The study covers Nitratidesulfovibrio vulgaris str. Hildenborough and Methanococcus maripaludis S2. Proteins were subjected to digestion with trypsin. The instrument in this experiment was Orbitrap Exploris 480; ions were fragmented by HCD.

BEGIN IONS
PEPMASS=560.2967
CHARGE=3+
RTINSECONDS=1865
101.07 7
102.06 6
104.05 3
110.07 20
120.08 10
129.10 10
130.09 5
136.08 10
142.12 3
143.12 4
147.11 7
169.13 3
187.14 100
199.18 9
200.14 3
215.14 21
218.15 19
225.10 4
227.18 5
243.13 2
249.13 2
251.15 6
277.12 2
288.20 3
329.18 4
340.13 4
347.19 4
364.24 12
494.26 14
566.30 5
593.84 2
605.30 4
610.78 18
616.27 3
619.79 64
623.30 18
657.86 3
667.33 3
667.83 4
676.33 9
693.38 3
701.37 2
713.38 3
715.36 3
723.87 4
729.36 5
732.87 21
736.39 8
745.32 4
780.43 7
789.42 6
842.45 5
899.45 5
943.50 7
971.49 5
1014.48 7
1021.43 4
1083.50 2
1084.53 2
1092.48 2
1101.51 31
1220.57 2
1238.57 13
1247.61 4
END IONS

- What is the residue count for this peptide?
  14 residues.

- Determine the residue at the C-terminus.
  Lysine, K.

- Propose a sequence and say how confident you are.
  TLLIHSDYLEFEAK
Confidence: very strong, 99%
Not ruled out: none found

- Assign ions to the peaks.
  187.14 a2
619.79 y10(2+)
1101.51 y9
732.87 y12(2+)
215.14 b2
110.07 imm. H
218.15 y2
623.30 y5
610.78 y10-18(2+)
494.26 y4
1238.57 y10
364.24 int(LIH)
129.10 y1-18
120.08 imm. F
136.08 imm. Y
199.18 int(LL-28)
676.33 y11(2+)
736.39 y6
943.50 b8
1014.48 y8
147.11 y1
780.43 b7
251.15 int(IH)
102.06 imm. E
789.42 y13(2+)
227.18 int(LL)
899.45 y7
130.09 y1-17
723.87 y12-18(2+)
329.18 y3-18
225.10 int(HS)
347.19 y3
340.13 int(HSD)
667.83 y11-18(2+) iso1
605.30 y5-18
667.33 y11-18(2+)
200.14 y2-18
249.13 int(EF-28)
243.13 int(LE)
1083.50 y9-18
277.12 int(EF)